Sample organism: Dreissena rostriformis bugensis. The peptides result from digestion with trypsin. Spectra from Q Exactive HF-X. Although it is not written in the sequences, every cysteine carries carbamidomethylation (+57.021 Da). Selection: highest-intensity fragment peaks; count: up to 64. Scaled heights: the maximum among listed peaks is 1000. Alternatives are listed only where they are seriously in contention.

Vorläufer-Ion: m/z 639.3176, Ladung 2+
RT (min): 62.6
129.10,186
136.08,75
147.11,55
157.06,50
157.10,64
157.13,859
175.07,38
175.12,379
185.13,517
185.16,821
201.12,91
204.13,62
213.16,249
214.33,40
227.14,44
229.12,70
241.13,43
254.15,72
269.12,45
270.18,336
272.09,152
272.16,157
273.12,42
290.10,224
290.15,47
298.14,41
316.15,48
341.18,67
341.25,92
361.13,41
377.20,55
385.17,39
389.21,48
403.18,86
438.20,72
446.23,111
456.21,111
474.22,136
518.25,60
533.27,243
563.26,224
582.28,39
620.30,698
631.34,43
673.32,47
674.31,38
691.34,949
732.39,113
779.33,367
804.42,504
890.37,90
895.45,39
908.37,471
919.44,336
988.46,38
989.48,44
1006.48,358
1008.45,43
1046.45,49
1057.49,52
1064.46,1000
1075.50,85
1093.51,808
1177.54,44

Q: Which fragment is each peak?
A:
175.12,y1
290.15,y2
389.21,y3
446.23,y4
533.27,y5
620.30,y6
691.34,y7
804.42,y8
919.44,y9
1006.48,y10
1093.51,y11
185.13,b2
272.16,b3
474.22,b5
273.12,y2-NH3
673.32,y7-H2O
674.31,y7-NH3
988.46,y10-H2O
1075.50,y11-H2O
254.15,b3-H2O
341.18,b4-H2O
456.21,b5-H2O
157.13,a2
129.10,GV-CO internal
157.06,SS-H2O internal
157.10,GV internal
175.07,SS internal
201.12,LS internal
229.12,DL internal
272.09,SSD-H2O internal
290.10,SSD internal
298.14,SDL-H2O internal
316.15,SDL internal

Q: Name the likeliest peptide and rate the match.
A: ALSSDLASSGVDR
Posterior probability: 0.99

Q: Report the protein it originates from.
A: Acyl-coenzyme A oxidase (DPMN_183113, A0A9D4DHL7, Dreissena polymorpha), residues 407 to 419.

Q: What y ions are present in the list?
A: y1, y2, y3, y4, y5, y6, y7, y8, y9, y10 and y11.

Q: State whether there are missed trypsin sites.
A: No.